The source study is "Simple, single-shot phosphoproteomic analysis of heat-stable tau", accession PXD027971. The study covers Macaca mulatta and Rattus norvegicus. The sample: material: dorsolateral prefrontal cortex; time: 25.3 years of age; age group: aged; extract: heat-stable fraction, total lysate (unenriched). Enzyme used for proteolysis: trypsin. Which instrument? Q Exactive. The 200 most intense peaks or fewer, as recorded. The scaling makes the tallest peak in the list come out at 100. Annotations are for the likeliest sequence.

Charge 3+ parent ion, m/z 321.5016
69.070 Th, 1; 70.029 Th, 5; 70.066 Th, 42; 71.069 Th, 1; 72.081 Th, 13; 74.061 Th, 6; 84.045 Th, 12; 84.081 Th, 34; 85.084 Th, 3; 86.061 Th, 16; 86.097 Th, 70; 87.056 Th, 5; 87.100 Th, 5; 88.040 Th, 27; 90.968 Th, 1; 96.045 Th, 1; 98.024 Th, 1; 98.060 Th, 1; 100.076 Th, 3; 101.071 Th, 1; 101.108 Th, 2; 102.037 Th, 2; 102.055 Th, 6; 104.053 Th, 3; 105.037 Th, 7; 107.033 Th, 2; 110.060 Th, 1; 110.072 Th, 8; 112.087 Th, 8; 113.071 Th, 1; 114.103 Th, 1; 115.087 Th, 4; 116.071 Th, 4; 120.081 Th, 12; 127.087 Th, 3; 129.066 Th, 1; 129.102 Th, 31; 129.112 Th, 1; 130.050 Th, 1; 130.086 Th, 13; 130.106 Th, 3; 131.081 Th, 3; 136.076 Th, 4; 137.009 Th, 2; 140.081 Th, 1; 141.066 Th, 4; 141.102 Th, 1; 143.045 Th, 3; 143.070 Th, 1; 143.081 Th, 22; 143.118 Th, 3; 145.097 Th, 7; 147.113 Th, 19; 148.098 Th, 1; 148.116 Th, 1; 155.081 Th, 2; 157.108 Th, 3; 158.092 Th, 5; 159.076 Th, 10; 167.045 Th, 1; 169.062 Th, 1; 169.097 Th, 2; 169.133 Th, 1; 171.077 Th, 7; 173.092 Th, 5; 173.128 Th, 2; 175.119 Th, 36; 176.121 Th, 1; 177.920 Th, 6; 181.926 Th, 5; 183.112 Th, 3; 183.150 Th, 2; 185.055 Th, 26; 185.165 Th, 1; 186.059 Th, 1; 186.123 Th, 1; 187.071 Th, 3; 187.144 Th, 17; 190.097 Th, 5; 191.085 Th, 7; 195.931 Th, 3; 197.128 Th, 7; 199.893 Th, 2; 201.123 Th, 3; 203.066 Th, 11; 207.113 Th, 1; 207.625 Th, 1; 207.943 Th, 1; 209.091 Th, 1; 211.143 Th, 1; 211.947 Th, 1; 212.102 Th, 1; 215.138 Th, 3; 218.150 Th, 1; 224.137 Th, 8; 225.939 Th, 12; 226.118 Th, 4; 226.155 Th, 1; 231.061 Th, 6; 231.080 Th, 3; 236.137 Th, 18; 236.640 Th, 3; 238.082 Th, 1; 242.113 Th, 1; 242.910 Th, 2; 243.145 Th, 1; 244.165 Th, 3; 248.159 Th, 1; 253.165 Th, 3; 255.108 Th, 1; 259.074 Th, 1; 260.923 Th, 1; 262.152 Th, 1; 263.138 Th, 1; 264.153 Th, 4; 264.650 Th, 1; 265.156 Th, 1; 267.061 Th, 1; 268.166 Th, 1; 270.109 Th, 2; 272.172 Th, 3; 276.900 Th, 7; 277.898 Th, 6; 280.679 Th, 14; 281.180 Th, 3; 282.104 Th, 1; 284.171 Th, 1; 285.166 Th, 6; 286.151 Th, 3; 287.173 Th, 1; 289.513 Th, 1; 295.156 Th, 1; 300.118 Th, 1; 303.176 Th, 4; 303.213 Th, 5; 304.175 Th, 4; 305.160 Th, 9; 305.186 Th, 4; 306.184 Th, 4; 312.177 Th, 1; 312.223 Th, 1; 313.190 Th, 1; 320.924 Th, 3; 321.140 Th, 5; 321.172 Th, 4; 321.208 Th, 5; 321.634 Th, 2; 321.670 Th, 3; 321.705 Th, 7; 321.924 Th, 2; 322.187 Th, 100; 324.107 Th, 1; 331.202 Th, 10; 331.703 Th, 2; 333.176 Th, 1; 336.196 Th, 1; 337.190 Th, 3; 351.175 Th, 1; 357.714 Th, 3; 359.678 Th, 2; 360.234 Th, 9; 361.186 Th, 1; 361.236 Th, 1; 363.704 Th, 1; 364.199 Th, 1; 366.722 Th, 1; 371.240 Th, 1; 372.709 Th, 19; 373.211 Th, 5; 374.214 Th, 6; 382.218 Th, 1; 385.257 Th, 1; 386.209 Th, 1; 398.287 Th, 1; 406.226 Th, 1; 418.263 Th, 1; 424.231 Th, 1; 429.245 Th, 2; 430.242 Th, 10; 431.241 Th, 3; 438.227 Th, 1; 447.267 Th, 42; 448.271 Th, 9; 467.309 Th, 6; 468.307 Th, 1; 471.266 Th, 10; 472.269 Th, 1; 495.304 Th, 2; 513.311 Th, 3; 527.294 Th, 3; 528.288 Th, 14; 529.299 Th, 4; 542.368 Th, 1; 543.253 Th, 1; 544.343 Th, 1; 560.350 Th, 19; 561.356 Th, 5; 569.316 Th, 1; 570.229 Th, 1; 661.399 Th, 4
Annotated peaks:
175.119	y1
303.213	y2
360.234	y3
447.267	y4
224.137	y4^2
560.350	y5
280.679	y5^2
661.399	y6
331.202	y6^2
366.722	y7^2
424.231	y8^2
231.061	b2
157.108	y1-H2O
158.092	y1-NH3
430.242	y4-NH3
357.714	y7-H2O^2
88.040	a1
203.066	a2
74.061	imm. T
84.081	imm. K-NH3
86.097	imm. L/I
101.108	imm. K
112.087	imm. R-NH3
129.112	imm. R
85.084	imm. K-NH3+i
87.100	imm. L/I+i
176.121	y1+i
281.180	y5^2+i
331.703	y6^2+i
361.236	y3+i
431.241	y4-NH3+i
448.271	y4+i
561.356	y5+i
ID: DDATLSGKR
Conf.: near certain
Error: +0.1 ppm
Explained intensity: 32%
Bond coverage: 8 of 8
Precursor neutral mass: 961.483 Da
Residues whose order the peaks leave open: none